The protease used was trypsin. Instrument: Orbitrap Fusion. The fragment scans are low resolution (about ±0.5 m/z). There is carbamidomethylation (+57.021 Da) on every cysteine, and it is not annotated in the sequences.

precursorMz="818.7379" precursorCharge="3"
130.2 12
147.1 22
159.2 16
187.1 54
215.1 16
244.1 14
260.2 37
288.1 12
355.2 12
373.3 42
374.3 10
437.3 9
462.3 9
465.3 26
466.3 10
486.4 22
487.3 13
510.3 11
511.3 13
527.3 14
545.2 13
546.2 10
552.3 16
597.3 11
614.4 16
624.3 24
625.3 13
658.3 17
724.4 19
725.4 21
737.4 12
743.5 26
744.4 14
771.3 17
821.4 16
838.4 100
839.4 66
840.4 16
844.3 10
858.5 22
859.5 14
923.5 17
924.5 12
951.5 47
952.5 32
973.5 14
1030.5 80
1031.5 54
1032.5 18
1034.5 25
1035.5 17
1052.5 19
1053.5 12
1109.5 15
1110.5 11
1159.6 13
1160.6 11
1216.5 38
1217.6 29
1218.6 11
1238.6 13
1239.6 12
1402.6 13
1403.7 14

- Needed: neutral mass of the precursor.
  M = (m/z − 1.00728) × 3 = 2453.192 Da.

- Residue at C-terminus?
  It is lysine (K).

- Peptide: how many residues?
  23 residues long.

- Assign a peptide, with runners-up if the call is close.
  TIIHSGDNLTGEGEGDDEQIILK 0.99

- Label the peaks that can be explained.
  147.1 [y1] | 187.1 [a2] | 215.1 [b2] | 260.2 [y2] | 373.3 [y3] | 374.3 [y3+i] | 465.3 [b4] | 466.3 [b4+i] | 486.4 [y4] | 552.3 [b5] | 597.3 [y5-NH3] | 614.4 [y5] | 724.4 [b7] | 743.5 [y6] | 744.4 [y6+i] | 821.4 [b8-NH3] | 838.4 [b8] | 839.4 [b8+i] | 858.5 [y7] | 859.5 [y7+i] | 923.5 [y17²⁺ or a9] | 951.5 [b9] | 952.5 [b9+i] | 973.5 [y8] | 1030.5 [y9] | 1031.5 [y9+i] | 1034.5 [b10-H2O] | 1052.5 [b10] | 1053.5 [b10+i] | 1109.5 [b11] | 1110.5 [b11+i] | 1159.6 [y10] | 1160.6 [y10+i] | 1216.5 [y11] | 1217.6 [y11+i] | 1238.6 [b12] | 1239.6 [b12+i] | 1402.6 [y13] | 1403.7 [y13+i]

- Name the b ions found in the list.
  b2, b4, b5, b7, b8, b9, b10, b11 and b12.

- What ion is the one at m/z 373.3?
  m/z 373.3 is labelled y3, which refers to the last 3 residues (ILK), charge 1+.

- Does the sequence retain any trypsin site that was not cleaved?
  Count: 0.

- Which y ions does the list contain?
  y1, y2, y3, y4, y5, y6, y7, y8, y9, y10, y11 and y13.